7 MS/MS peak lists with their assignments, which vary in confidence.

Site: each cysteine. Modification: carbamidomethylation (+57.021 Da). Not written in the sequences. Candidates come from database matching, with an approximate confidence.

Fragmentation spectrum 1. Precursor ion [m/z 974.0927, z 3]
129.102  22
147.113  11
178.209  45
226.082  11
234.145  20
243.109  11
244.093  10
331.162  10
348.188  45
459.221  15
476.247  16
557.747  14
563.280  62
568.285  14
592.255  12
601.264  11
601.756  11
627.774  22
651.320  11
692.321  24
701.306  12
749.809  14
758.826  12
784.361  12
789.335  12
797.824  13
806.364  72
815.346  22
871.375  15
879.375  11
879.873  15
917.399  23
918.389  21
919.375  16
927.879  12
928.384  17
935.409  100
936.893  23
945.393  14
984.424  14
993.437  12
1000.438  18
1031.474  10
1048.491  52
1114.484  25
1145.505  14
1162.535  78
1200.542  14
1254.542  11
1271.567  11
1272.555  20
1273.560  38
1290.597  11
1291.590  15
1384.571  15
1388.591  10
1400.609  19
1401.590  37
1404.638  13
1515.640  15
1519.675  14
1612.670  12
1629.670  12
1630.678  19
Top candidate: KTNSHTN[Deamidated]SENSAENNQNLENESQNSK picked at isotope +1 - 85%
What each peak is: y8 at 935.409; y10 at 1162.535; y7 at 806.364; y5 at 563.280; y9 at 1048.491; y3 at 348.188; y11-NH3 at 1273.560; b13 at 1401.590; b10 at 1114.484; y6 at 692.321; y8-H2O at 917.399; y1-H2O at 129.102; b12-H2O 2+ at 627.774; b15 2+ at 815.346; y8-NH3 at 918.389; b12 at 1272.555; y2 at 234.145; y14-NH3 at 1630.678; b9 at 1000.438; b17-NH3 2+ 13C at 928.384; y4 at 476.247; y4-NH3 at 459.221; y11 13C at 1291.590; b13-NH3 at 1384.571; b16 2+ 13C at 879.873; b14 at 1515.640; b18-NH3 2+ at 984.424; b10 2+ at 557.747; y10-NH3 at 1145.505; b14-NH3 2+ at 749.809; b5 at 568.285; y12 at 1404.638; b13 2+ at 701.306; b15 at 1629.670; b7 at 784.361; b11-H2O 2+ at 592.255; y7-NH3 at 789.335; b17-NH3 2+ at 927.879; b15-NH3 at 1612.670; b12-H2O at 1254.542; b6-H2O at 651.320; b16 2+ at 879.375; y11 at 1290.597; int. NQ at 243.109; b11 2+ 13C at 601.756; int. EN-H2O at 226.082; y1 at 147.113; b11 2+ at 601.264; y9-NH3 at 1031.474; int. EN at 244.093; y3-NH3 at 331.162

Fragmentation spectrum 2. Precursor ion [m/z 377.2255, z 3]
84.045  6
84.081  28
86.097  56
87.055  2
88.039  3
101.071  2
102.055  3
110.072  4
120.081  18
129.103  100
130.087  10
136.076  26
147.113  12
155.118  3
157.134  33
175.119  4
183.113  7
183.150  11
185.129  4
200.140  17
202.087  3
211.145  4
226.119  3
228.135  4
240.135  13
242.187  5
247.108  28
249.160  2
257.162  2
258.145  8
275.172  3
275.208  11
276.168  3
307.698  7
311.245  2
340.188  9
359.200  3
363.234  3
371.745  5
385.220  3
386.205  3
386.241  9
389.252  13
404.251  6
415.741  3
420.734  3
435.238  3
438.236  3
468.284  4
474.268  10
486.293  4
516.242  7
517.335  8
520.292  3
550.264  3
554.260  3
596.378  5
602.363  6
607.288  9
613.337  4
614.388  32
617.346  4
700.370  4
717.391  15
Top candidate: [Glu->pyro-Glu]-EYLKPIEKK - 99%
What each peak is: y1-H2O at 129.103; Imm-L/I at 86.097; y5 at 614.388; Imm-K-NH3 at 84.081; a2 at 247.108; Imm-Y at 136.076; y1 at 147.113; y2 at 275.208; y1-NH3 at 130.087; y3-H2O at 386.241; int. PIE at 340.188; y4 at 517.335; y5 2+ at 307.698; y3 at 404.251; a1 at 84.045; y5-H2O at 596.378; y6 2+ at 371.745; int. KPIE at 468.284; b5 at 613.337; y6-NH3 2+ at 363.234; Imm-E at 102.055

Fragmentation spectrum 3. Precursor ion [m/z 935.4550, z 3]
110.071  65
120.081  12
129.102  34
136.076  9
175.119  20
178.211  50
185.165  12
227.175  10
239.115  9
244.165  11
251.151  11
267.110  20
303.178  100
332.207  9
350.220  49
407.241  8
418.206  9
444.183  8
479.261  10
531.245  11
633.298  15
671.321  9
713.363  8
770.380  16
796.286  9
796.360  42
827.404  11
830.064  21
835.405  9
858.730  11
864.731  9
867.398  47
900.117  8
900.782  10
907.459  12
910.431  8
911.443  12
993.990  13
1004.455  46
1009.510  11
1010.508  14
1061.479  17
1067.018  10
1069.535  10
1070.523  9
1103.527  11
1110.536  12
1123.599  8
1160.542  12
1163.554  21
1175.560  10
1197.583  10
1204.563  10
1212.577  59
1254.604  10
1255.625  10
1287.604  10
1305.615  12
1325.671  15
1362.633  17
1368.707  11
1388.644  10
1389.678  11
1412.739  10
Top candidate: none found

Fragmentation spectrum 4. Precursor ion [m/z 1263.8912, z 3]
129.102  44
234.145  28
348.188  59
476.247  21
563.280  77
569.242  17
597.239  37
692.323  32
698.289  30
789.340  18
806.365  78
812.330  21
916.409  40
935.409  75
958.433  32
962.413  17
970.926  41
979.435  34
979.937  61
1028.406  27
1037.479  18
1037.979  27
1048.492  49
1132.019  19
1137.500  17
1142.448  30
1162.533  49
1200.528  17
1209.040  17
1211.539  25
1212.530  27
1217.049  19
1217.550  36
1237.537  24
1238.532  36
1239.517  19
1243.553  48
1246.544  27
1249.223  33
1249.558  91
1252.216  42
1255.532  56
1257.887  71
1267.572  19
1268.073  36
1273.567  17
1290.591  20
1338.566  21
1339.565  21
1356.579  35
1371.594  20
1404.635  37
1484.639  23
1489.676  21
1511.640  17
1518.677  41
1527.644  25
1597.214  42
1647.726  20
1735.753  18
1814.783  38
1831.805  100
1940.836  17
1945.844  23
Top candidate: [Acetyl]-NTSN[Deamidated]HTNSENLTGNSTKN[Deamidated]PSENNQNLENESQNSK - 35% / [Acetyl]-N[Deamidated]TSNHTNSENLTGNSTKNPSENNQNLENESQNSK picked at isotope +1 - 30% / [Acetyl]-N[Deamidated]TSNHTNSENLTGNSTKN[Deamidated]PSENNQNLENESQNSK - 15% / [Acetyl]-NTSN[Deamidated]HTNSENLTGN[Deamidated]STKNPSENNQNLENESQNSK - 10%
What each peak is (first sequence): y16 at 1831.805; y7 at 806.365; y5 at 563.280; y8 at 935.409; precursor-H2O 3+ at 1257.887; b18 2+ at 979.937; y3 at 348.188; b11 at 1255.532; y10 at 1162.533; y9 at 1048.492; y1-H2O at 129.102; y29 2+ at 1597.214; y13 at 1518.677; b18-H2O 2+ at 970.926; y16 2+ at 916.409; y16-NH3 at 1814.783; y12 at 1404.635; b5 at 597.239; y23 2+ at 1268.073; y22 2+ at 1217.550; b11-H2O 13C at 1238.532; b12 at 1356.579; y6 at 692.323; b6 at 698.289; b10 at 1142.448; y2 at 234.145; b9 at 1028.406; y18 2+ at 1037.979; b14 at 1527.644; b11-H2O at 1237.537; y4 at 476.247; b7 at 812.330; b12-NH3 at 1339.565; b12-H2O at 1338.566; y27 2+ at 1489.676; y14 at 1647.726; b25 2+ at 1371.594; y11 at 1290.591; y20 2+ at 1132.019; b11-H2O 13C2 at 1239.517; y7-NH3 at 789.340; y22-NH3 2+ at 1209.040; b18-H2O at 1940.836; y11-NH3 at 1273.567

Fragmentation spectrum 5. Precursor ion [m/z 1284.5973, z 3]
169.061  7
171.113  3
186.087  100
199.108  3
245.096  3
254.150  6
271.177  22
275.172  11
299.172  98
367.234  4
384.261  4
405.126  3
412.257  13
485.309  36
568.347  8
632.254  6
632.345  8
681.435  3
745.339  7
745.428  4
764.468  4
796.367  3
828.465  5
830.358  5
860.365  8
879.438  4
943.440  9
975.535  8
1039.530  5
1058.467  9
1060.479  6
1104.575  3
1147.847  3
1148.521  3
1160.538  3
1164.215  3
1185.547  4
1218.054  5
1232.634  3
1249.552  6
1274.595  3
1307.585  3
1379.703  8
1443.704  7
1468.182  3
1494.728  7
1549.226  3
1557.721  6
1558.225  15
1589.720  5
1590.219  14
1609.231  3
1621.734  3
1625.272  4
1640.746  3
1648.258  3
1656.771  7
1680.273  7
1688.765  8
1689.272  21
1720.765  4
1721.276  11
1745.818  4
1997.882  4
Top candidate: unidentified

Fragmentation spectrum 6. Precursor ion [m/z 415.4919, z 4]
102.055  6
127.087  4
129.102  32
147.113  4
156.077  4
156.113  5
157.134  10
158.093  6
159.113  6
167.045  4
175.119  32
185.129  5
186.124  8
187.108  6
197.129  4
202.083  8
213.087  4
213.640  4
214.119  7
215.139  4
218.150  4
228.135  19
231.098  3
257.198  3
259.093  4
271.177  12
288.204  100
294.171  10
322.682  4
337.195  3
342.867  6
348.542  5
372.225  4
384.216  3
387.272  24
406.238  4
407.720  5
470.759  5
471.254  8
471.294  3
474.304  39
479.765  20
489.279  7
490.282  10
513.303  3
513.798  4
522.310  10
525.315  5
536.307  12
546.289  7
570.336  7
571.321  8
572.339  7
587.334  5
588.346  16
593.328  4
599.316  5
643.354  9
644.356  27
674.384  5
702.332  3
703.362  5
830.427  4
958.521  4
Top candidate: not identified

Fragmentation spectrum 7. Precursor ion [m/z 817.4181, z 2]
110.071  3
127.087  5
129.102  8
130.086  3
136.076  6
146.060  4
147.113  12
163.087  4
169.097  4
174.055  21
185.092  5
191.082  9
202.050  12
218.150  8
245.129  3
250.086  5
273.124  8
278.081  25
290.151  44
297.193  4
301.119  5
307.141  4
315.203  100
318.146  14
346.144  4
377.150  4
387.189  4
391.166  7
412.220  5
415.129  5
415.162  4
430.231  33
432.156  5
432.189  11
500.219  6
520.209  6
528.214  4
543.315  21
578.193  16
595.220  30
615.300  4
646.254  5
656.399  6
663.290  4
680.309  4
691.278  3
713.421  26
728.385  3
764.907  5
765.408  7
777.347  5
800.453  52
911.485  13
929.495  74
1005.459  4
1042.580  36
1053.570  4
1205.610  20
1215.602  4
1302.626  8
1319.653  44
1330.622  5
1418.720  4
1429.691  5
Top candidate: [Acetyl]-WVNM[Oxidation]IESGIIDPAK picked at isotope +3 - 65% / [Acetyl]-W[Oxidation]VNMIESGIIDPAK picked at isotope +3 - 35%
What each peak is (first sequence): y3 at 315.203; y9 at 929.495; y8 at 800.453; y10 at 1042.580; y4 at 430.231; y7 at 713.421; y5 at 543.315; y9-H2O at 911.485; y1 at 147.113; y1-H2O at 129.102; y2 at 218.150; y6 at 656.399; y4-H2O at 412.220; y3-H2O at 297.193; int. PA at 169.097; int. IESG at 387.189; y1-NH3 at 130.086

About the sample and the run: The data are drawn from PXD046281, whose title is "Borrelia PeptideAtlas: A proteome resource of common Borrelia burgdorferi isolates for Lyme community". Organism(s): Borreliella burgdorferi.